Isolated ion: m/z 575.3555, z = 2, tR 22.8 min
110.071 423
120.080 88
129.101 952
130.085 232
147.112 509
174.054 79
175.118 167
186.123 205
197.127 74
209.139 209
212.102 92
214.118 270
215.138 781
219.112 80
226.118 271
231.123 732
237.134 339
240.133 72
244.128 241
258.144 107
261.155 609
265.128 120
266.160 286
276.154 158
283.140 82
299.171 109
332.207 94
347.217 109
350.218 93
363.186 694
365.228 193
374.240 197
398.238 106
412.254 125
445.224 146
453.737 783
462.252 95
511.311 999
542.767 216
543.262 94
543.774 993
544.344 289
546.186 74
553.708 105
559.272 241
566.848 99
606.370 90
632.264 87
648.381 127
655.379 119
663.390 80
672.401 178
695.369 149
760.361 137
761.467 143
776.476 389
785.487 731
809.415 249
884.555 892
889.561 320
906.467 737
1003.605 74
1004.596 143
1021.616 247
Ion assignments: 147.112 -> y_1+ +K, 261.155 -> y_2+ +N, 374.240 -> y_3+ +I, 544.344 -> y_5+ +GL, 672.401 -> y_6+ +Q, 785.487 -> y_7+ +L, 884.555 -> y_8+ +V, 1021.616 -> y_9+ +H, 511.311 -> y_9++, 266.160 -> b_2+ +KH, 365.228 -> b_3+ +V, 606.370 -> b_5+ +LQ, 663.390 -> b_6+ +G, 776.476 -> b_7+ +L, 889.561 -> b_8+ +I, 1003.605 -> b_9+ +N, 129.101 -> y_1-H2O+, 130.085 -> y_1-NH3+, 244.128 -> y_2-NH3+, 655.379 -> y_6-NH3+, 1004.596 -> y_9-NH3+, 347.217 -> b_3-H2O+, 566.848 -> p-NH3++, 209.139 -> internal-HV-CO, 237.134 -> internal-HV, 299.171 -> internal-LQG, 350.218 -> internal-HVL, 398.238 -> internal-VLQG, 412.254 -> internal-LQGL, 110.071 -> imm(H)
Best hit: KHVLQGLINK 99%
Mods: none; Elemental formula: C52H92N16O13; Calculated monoisotopic mass: 1148.7030 Da; Precursor error: -5.7 ppm; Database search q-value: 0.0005; Observed mass: 1148.696 Da; Specificity: one end was not made by the enzyme; Order not fixed by the main ion series: none

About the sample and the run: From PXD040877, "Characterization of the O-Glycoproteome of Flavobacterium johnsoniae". This sample is of Flavobacterium johnsoniae UW101 origin. Sample conditions: strain: UW101; material: soluble fraction; extract: SDS-PAGE gel bands, trypsin digest. The peptides come from proteins digested with trypsin. The spectra were recorded on Orbitrap Fusion Lumos.